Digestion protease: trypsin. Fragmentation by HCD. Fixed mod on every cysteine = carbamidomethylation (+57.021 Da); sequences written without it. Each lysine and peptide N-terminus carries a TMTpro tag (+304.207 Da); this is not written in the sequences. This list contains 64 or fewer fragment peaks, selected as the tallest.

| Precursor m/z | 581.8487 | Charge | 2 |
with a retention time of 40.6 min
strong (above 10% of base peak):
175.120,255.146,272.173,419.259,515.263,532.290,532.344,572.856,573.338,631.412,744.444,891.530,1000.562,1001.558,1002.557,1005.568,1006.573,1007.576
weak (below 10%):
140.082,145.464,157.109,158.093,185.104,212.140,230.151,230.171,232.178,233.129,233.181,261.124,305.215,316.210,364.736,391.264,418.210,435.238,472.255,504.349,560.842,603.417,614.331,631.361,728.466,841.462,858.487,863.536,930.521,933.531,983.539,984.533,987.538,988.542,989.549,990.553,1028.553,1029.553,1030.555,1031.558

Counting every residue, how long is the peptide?
7 residues in total.

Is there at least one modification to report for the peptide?
No, none to report.

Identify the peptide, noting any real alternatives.
NLVPYPR (99%)

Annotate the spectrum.
175.120 y1
272.173 y2
435.238 y3
532.290 y4
631.361 y5
744.444 y6
419.259 b1
532.344 b2
631.412 b3
728.466 b4
891.530 b5
157.109 y1-H2O
158.093 y1-NH3
255.146 y2-NH3
418.210 y3-NH3
515.263 y4-NH3
614.331 y5-NH3
391.264 a1
504.349 a2
603.417 a3
863.536 a5
573.338 precursor-NH3²⁺
305.215 whole tag

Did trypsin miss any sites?
There are none.